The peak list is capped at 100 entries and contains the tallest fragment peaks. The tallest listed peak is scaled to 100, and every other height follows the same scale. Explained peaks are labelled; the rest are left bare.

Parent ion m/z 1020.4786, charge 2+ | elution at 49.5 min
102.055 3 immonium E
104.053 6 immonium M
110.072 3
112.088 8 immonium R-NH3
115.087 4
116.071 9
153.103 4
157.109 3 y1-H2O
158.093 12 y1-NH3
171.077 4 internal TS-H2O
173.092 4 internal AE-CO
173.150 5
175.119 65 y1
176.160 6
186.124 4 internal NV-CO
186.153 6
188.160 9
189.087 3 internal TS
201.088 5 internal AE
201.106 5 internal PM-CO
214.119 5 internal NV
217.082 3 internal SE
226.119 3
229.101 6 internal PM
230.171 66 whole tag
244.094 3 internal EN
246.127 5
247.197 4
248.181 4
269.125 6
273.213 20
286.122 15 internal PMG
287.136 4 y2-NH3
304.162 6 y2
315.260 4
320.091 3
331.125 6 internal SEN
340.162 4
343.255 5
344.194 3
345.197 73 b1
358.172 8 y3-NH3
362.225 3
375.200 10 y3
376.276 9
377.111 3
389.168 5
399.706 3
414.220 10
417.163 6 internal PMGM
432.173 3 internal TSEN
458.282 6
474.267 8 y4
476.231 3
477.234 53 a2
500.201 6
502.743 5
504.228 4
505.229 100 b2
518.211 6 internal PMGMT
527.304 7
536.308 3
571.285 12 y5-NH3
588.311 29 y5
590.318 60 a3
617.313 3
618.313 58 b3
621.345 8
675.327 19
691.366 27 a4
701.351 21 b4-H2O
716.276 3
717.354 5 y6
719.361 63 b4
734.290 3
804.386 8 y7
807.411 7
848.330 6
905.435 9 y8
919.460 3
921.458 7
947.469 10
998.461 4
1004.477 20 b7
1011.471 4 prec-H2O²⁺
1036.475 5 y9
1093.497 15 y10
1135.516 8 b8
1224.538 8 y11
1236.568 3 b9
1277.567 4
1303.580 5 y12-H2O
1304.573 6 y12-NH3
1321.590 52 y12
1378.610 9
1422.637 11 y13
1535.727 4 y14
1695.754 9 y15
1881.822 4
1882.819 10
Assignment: [TMT6plex]-DC[Carbamidomethyl]LTPMGMTSENVAER 0.99
Molecular formula: C79[13C]4H139N22[15N]O30S3; Precursor mass error: +5.0 ppm; Cleavages seen: 15 of 15; Stretches of unproven order: none

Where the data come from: Sample origin: Mus musculus. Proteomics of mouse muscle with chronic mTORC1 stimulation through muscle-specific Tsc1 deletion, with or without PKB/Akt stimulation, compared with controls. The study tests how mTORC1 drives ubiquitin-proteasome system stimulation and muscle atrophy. Sample details: material: skeletal muscle. Cleaved with trypsin. MS/MS acquired on Q Exactive HF.